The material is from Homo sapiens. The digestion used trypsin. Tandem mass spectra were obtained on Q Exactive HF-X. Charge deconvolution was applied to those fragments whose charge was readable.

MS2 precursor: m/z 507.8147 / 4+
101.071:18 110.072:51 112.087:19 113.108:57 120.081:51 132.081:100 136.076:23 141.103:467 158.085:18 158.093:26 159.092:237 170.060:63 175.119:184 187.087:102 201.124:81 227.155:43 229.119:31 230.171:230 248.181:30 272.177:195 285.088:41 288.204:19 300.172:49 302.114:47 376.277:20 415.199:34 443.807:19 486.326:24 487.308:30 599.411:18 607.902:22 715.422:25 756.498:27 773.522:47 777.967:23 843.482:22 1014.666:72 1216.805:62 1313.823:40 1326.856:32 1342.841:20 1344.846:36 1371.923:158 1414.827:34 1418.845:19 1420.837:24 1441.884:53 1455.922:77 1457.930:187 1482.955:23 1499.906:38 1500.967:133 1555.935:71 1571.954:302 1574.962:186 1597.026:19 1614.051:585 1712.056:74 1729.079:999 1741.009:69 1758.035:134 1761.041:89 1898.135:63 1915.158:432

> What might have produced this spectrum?
1) LWDLEK(tmt)QIK(tmt)QLR, 99%

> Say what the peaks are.
175.119 = y1, 288.204 = y2, 773.522 = y4, 443.807 = y5++, 1014.666 = y6, 1371.923 = y7, 1500.967 = y8, 1614.051 = y9, 1729.079 = y10, 1915.158 = y11, 300.172 = b2, 415.199 = b3, 158.093 = y1-NH3, 756.498 = y4-NH3, 1482.955 = y8-H2O, 1597.026 = y9-NH3, 1712.056 = y10-NH3, 1898.135 = y11-NH3, 272.177 = a2, 201.124 = DL-CO internal, 229.119 = DL internal, 302.114 = WD internal, 486.326 = K(tmt)Q internal, 487.308 = EK(tmt) internal, 599.411 = K(tmt)QI internal, 715.422 = DLEK(tmt) internal, 101.071 = imm. Q, 112.087 = imm. R-NH3, 159.092 = imm. W, 230.171 = whole tag